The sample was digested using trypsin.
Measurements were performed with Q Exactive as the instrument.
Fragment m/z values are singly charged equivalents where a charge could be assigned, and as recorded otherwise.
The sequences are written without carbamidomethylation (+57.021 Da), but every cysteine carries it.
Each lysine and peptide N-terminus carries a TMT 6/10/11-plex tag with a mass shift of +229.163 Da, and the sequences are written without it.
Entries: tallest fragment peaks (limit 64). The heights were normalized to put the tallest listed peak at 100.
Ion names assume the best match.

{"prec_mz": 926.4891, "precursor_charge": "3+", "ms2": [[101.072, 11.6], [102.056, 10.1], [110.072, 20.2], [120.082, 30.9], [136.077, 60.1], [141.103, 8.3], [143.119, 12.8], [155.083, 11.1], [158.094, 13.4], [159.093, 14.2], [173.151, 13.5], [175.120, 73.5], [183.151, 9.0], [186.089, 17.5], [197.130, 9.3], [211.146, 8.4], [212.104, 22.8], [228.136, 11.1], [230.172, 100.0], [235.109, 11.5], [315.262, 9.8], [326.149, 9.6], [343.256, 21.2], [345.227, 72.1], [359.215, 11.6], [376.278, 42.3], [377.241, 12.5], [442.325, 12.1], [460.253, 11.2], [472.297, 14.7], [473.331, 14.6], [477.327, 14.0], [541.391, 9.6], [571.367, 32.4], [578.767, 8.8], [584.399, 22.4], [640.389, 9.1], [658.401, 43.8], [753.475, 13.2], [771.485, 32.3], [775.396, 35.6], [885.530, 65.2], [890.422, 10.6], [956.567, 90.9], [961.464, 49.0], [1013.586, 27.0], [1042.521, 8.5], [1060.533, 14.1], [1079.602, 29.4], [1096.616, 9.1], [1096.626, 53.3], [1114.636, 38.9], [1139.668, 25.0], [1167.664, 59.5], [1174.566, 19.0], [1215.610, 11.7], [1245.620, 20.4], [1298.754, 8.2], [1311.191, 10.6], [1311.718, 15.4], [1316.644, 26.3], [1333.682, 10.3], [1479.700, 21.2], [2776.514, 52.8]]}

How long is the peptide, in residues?
The peptide has 25 residues.

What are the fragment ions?
175.120 y1 | 345.227 y3 | 460.253 y4 | 775.396 y7 | 890.422 y8 | 961.464 y9 | 1060.533 y10 | 1174.566 y11 | 1245.620 y12 | 1316.644 y13 | 1479.700 y14 | 359.215 b1 | 472.297 b2 | 571.367 b3 | 658.401 b4 | 771.485 b5 | 885.530 b6 | 956.567 b7 | 1013.586 b8 | 1114.636 b9 | 1298.754 b11 | 158.094 y1-17 | 1042.521 y10-18 | 640.389 b4-18 | 753.475 b5-18 | 1096.616 b9-18 | 1167.664 b10-18 | 186.089 internal-NA | 228.136 internal-LN | 235.109 internal-YA | 102.056 imm E | 136.077 imm Y | 230.172 tag ion

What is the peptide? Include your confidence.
{"EIVSLNAGTALYAANVADSVEDGIR": "99%"}

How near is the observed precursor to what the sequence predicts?
The m/z calculates to 926.4888, so the error is +0.3 ppm.

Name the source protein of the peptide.
Anthranilate phosphoribosyltransferase (trpD, Q0K6I1), residues 291 to 315.